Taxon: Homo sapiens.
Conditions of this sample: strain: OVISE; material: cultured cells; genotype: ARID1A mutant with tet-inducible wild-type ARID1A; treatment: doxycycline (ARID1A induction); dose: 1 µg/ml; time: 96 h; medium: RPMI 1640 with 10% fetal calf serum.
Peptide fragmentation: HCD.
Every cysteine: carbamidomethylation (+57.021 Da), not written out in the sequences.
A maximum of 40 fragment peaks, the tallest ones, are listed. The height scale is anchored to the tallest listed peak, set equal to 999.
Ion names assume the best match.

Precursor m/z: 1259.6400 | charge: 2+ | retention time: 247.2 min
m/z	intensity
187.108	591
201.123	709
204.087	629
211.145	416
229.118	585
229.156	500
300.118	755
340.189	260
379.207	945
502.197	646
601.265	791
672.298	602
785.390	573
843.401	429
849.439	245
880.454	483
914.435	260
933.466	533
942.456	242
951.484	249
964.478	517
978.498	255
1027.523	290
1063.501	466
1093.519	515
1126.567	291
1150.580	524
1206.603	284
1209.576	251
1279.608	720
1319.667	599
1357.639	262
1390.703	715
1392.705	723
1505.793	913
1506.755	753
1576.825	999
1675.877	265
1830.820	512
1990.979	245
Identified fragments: y2 +PA 187.108; y9 880.454; y10 +A 951.484; y12 +AQ 1150.580; y13 +E 1279.608; y14 +L 1392.705; y15 +L 1505.793; y16 +A 1576.825; y17 +V 1675.877; b2 +DL 229.118; b8 843.401; b9 +V 942.456; b11 +AL 1126.567; b20 1990.979; y10-H2O 933.466; b24-NH3²⁺ 1206.603; a2 201.123; int. LP 211.145; int. PSD 300.118; int. PSDMA 502.197; int. PSDMAV 601.265
Leading candidate: DLLPSDMAVALLEAQAGTGHIIDPA - 90%
Modified residues: none | Calculated monoisotopic mass: 2517.2785 Da | Cleavages seen: 11 of 24 | From protein: Plectin (PLEC, Q15149) | Protein's organism: Homo sapiens | Order not shown by the fragments: D1-L2, L3-A8, A14-Q15, G17-H20, I21-D23, P24-A25